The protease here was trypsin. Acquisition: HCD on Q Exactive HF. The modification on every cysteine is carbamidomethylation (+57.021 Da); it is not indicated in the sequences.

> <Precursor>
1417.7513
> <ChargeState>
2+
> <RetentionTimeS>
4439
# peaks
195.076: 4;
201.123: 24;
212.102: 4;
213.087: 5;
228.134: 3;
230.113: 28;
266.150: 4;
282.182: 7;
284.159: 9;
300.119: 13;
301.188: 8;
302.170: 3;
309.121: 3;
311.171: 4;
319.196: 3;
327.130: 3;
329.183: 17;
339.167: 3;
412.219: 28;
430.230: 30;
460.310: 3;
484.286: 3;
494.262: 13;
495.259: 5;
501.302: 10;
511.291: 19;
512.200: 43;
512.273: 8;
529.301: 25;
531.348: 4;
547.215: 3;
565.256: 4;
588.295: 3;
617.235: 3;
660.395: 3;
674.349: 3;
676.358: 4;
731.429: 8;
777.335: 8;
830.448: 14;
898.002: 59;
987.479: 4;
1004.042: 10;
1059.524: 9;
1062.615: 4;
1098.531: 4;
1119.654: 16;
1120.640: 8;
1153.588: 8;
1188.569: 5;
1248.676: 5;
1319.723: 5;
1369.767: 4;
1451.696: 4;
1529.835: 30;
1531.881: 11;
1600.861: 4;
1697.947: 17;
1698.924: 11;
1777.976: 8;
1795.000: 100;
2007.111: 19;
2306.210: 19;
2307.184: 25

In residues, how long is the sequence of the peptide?
28 amino acid residues.

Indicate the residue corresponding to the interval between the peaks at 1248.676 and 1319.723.
The observed gap, 71.047, agrees with the residue mass of alanine (A), 71.037.

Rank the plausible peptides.
TVTQVPSDPDPPAPLAEGAFLAEASLLK [confident]

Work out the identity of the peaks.
* 201.123 = b2
* 212.102 = int. TQ-H2O
* 213.087 = int. DP
* 228.134 = int. QV
* 230.113 = int. TQ
* 266.150 = int. PPA
* 282.182 = int. APL
* 284.159 = b3-H2O
* 300.119 = int. PSD
* 302.170 = b3
* 311.171 = int. VTQ-H2O
* 329.183 = int. VTQ
* 412.219 = b4-H2O
* 430.230 = b4
* 460.310 = y4
* 501.302 = a5
* 511.291 = b5-H2O
* 512.200 = int. PSDPD
* 512.273 = b5-NH3
* 529.301 = b5
* 531.348 = y5
* 660.395 = y6
* 731.429 = y7
* 898.002 = y18^2
* 1004.042 = y20^2
* 1062.615 = y10
* 1119.654 = y11
* 1153.588 = y23^2
* 1248.676 = y12
* 1319.723 = y13
* 1529.835 = y15
* 1697.947 = y17
* 1777.976 = y18-NH3
* 1795.000 = y18
* 2007.111 = y20
* 2306.210 = y23

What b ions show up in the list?
b2, b3, b4 and b5.